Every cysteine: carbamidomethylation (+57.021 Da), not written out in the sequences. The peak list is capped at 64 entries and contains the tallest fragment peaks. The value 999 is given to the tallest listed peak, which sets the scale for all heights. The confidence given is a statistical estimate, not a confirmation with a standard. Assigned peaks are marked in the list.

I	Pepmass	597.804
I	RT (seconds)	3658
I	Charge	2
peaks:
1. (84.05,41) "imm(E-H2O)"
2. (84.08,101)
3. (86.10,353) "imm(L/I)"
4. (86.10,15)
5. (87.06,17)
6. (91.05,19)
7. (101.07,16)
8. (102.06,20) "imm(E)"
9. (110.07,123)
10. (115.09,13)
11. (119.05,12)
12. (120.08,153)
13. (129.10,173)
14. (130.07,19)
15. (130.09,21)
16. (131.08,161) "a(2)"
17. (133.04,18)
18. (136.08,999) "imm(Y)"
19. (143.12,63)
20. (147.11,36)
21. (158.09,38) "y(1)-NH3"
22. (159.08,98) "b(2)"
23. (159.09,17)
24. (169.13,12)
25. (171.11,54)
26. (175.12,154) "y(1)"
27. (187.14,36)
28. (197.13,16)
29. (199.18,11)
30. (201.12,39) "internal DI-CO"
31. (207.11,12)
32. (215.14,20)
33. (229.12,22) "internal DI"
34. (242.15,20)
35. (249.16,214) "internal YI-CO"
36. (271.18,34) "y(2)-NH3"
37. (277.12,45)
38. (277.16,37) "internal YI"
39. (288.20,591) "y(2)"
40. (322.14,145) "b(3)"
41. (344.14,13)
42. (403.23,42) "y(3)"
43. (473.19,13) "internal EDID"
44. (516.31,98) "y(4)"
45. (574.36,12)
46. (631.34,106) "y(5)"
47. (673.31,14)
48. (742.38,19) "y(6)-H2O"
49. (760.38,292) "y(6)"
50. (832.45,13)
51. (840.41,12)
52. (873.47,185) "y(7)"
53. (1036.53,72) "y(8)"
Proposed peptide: SAYIEDIDIR
ID confidence: high
Mods: none; Molecular formula: C52H83N13O19; Cleavages seen: 8 of 9; Residues whose order the peaks leave open: S1-A2

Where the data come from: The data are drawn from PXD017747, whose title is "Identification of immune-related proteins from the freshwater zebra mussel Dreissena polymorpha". The sample under study is from Dreissena polymorpha. The proteins underwent trypsin digestion. The instrument in this experiment was Q Exactive HF.